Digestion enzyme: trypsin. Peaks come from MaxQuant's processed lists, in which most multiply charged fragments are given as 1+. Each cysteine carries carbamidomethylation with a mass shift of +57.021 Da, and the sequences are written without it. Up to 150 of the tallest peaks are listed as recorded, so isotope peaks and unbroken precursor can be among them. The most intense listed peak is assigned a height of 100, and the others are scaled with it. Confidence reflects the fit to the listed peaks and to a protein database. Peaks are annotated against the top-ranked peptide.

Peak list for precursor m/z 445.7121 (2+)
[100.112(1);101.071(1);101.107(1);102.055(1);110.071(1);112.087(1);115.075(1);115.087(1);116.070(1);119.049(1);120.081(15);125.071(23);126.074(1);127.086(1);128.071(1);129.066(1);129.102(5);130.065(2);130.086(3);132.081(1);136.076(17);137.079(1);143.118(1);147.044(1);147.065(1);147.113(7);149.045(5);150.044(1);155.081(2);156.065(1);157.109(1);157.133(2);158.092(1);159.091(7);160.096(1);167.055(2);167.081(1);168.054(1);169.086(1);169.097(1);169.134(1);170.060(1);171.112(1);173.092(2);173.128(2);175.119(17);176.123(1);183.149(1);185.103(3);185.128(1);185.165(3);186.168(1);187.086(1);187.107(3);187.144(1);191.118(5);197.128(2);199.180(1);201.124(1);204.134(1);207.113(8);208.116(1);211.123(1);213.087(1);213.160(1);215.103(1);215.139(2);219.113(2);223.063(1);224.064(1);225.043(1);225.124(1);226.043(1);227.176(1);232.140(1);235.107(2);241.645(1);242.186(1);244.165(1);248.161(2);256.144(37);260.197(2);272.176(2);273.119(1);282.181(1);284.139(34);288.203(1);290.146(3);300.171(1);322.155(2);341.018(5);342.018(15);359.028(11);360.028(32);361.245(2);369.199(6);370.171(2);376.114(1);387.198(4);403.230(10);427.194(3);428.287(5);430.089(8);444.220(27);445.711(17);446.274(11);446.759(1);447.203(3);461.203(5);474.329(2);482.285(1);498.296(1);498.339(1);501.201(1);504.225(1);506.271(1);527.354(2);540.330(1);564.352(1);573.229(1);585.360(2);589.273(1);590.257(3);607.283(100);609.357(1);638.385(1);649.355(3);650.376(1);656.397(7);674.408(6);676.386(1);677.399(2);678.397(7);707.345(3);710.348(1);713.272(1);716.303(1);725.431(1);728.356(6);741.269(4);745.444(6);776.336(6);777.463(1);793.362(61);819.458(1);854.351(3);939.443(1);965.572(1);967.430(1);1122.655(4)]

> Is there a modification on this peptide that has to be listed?
No, none to report.

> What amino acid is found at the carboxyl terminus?
R, arginine.

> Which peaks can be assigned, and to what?
175.12 [y1 +R], 290.15 [y2 +D], 387.20 [y3 +P], 607.28 [y5 +YG], 793.36 [y6 +W], 284.14 [b2 +PW], 504.23 [b4 +YG], 716.30 [b6 +PD], 157.11 [y1-H2O], 158.09 [y1-NH3], 273.12 [y2-NH3], 370.17 [y3-NH3], 427.19 [y4-NH3], 589.27 [y5-H2O], 590.26 [y5-NH3], 776.34 [y6-NH3], 256.14 [a2], 445.71 [prec(2+)], 127.09 [int(GP-CO)], 155.08 [int(GP)], 213.09 [int(PD)], 112.09 [imm(R-NH3)], 136.08 [imm(Y)], 159.09 [imm(W)], 137.08 [imm(Y) isotope], 160.10 [imm(W) isotope], 176.12 [y1 isotope]

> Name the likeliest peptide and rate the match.
PWYGPDR, 0.98